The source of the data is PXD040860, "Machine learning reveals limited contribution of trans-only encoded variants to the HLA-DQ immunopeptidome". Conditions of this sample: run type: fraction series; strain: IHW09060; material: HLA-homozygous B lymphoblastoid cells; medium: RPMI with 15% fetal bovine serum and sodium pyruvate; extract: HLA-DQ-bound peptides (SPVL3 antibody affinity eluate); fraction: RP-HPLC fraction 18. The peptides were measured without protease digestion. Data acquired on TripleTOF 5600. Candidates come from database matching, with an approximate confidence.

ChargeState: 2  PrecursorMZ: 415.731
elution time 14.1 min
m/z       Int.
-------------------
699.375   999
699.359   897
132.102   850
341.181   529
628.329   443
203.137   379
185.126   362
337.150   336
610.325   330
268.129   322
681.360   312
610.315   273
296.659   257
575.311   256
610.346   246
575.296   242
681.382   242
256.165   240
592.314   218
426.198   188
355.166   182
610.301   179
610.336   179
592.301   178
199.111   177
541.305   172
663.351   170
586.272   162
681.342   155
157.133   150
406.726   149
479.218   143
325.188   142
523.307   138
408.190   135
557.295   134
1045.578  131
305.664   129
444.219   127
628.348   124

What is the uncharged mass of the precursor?
The neutral mass is 829.447 Da, from (m/z − 1.00728) × 2.

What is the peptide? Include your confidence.
  IAAPTSSAL (98%)

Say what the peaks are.
132.102 y1, 203.137 y2, 575.311 y6, 185.126 b2, 256.165 b3, 541.305 b6, 628.329 b7, 699.375 b8, 557.295 y6-H2O, 523.307 b6-H2O, 610.315 b7-H2O, 681.360 b8-H2O, 157.133 a2, 406.726 precursor-H2O++, 199.111 int PT, 341.181 int AAPT

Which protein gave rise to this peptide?
Eukaryotic translation initiation factor 4 gamma 3 (EIF4G3, O43432), residues 279 to 287.

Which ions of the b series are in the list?
b2, b3, b6, b7 and b8.